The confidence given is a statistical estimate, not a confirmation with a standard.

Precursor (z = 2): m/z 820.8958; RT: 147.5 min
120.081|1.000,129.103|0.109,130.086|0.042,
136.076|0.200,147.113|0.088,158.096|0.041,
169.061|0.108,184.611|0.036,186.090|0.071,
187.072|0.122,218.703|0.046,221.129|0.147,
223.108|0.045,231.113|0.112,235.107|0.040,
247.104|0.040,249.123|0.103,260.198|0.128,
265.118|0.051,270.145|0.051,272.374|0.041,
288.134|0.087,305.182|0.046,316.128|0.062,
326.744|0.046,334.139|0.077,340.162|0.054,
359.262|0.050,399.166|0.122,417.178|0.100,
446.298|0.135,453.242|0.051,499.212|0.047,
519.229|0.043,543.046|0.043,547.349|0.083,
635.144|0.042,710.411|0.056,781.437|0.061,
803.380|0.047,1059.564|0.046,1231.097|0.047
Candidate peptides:
#1 EGFTFDYAYTSVLK (high, 99%)
Mods: none
Molecular formula: C78H109N15O24
Explained intensity: 72%
Backbone bonds with an ion: 9 of 13
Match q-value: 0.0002
Protein match: 2,3-bisphosphoglycerate-dependent phosphoglycerate mutase (gpmA, B4EST0)
Location: 48-61
Neutral mass: 1639.777 Da
Order not fixed by the main ion series: E1-G2, T4-Y7
What each peak is: 120.08: Imm-F | 129.10: y1-H2O | 130.09: y1-NH3 | 136.08: Imm-Y | 147.11: y1 | 169.06: b2-H2O | 187.07: b2 | 221.13: internal FT-CO | 231.11: internal FT-H2O | 235.11: internal YA | 249.12: internal FT | 260.20: y2 | 265.12: internal YT | 316.13: b3-H2O | 334.14: b3 | 359.26: y3 | 417.18: b4-H2O | 446.30: y4 | 547.35: y5 | 710.41: y6 | 781.44: y7

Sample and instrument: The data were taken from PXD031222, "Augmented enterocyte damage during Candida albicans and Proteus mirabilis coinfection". Species listed for the study: Candida albicans and Proteus mirabilis HI4320. Sample details: strain: HI4320; medium: KBM cell culture medium; treatment: none (unconditioned medium); time: 5 h. Protease for the digest: trypsin. Acquisition was done on Q Exactive HF.